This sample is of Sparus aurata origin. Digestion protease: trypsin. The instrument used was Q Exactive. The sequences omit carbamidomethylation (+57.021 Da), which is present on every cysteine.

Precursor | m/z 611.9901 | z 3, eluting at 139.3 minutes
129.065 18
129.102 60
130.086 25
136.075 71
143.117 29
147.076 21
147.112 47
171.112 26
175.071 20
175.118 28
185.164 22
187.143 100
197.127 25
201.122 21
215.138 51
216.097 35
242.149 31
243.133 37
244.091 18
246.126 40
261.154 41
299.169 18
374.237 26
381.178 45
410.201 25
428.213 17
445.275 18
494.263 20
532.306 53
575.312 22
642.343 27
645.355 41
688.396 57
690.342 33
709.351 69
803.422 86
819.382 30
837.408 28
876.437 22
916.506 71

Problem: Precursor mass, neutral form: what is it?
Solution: Subtract 1.00728 from the m/z and multiply the result by 3: 1832.948 Da.

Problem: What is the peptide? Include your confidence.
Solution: SSSASLSQAVLDGVSALGGK, confident

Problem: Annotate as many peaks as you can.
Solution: y(1) = 147.112 | y(3) = 261.154 | y(4) = 374.237 | y(5) = 445.275 | y(6) = 532.306 | y(8) = 688.396 | y(9) = 803.422 | y(10) = 916.506 | b(2) = 175.071 | b(9) = 819.382 | y(1)-H2O = 129.102 | y(1)-NH3 = 130.086 | y(14)-H2O++ = 642.343 | b(3)-H2O = 244.091 | a(2) = 147.076 | ALG internal = 242.149 | QAV internal = 299.169

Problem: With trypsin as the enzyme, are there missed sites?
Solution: None.

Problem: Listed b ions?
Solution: b2 and b9.